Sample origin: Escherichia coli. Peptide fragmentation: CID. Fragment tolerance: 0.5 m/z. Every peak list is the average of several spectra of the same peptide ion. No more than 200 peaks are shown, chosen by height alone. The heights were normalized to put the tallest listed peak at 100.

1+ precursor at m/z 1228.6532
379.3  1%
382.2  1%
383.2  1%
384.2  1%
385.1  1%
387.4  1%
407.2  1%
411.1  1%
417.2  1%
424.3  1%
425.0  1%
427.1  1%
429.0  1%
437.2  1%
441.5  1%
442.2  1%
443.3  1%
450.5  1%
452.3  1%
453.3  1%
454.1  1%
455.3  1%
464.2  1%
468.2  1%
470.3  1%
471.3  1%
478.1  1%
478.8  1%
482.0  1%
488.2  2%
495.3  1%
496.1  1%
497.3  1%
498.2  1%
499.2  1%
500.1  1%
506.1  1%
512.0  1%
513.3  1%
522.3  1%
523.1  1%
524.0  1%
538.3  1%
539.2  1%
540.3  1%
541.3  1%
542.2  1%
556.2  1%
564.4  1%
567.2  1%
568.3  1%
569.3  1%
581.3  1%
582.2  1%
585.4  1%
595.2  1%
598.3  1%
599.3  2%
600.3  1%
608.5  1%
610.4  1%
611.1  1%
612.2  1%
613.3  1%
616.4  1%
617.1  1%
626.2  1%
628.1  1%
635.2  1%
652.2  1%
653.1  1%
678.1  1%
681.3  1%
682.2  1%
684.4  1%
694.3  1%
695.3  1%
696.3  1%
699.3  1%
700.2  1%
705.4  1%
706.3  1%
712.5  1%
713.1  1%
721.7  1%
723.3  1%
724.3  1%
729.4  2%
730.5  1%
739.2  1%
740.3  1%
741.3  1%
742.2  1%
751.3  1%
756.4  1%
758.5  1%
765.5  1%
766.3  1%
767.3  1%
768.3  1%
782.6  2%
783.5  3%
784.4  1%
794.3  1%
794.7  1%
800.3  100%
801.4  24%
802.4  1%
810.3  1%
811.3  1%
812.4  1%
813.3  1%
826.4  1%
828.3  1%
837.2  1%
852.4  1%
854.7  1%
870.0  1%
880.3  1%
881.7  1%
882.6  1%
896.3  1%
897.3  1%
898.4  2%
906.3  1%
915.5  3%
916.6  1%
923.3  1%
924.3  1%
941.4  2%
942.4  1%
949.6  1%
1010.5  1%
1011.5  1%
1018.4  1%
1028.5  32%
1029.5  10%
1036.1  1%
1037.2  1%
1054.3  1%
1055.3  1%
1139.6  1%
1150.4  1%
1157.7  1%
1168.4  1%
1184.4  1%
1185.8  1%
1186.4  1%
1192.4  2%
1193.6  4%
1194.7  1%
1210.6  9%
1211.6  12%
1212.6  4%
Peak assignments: 800.3 y7; 801.4 y7 M+1; 915.5 y8; 916.6 y8 M+1; 1028.5 y9; 1029.5 y9 M+1; 1210.6 parent-H2O; 1211.6 parent-NH3
Best match: AELDALQAEIR
ID confidence: almost certain
Modifications: none
Elemental formula: C52H89N15O19
Share of listed intensity explained: 63%
Species: Escherichia coli
Residues the ladder does not order: A1-E2, A5-R11